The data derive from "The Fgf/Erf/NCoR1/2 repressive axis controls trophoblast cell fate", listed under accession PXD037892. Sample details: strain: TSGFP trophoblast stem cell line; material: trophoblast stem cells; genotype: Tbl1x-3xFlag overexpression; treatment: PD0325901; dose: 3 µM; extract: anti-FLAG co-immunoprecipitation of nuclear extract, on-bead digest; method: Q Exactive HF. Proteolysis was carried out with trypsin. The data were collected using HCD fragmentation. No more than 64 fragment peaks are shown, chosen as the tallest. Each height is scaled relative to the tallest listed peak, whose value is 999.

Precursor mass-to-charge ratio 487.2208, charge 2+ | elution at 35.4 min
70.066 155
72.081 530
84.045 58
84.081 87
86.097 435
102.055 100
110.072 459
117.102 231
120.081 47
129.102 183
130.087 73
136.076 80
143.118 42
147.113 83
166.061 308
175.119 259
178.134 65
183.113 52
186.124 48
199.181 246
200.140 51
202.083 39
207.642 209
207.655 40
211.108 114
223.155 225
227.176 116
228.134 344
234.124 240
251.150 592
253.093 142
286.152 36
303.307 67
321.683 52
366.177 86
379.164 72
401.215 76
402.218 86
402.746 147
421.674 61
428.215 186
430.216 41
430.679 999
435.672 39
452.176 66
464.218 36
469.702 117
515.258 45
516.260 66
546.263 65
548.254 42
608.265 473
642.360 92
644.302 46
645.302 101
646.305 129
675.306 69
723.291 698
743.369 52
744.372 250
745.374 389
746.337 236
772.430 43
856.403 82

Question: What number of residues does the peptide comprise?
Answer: Residues: 8.

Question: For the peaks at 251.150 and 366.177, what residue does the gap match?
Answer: The step is 115.027; aspartate (D) has residue mass 115.027 and matches it.

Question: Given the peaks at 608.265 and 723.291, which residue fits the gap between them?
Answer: The gap is 115.026, which matches aspartate (D), residue mass 115.027.

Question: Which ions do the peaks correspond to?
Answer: [(175.119, "y1"), (452.176, "y3"), (608.265, "y5"), (723.291, "y6"), (430.679, "y7²⁺"), (251.150, "b2"), (366.177, "b3"), (286.152, "y2-NH3"), (421.674, "y7-H2O²⁺"), (223.155, "a2"), (253.093, "internal HD"), (72.081, "V immonium"), (84.045, "Q-NH3 immonium"), (86.097, "L/I immonium"), (110.072, "H immonium")]

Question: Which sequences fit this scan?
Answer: LHDGVC[Methylthio]QR, probability 99%
Another precursor seems to contribute: VQVENPER, charge 2, m/z 485.75; its peaks: b2 228.134, y3 401.215, y4 515.258, y5 644.302, y6 743.369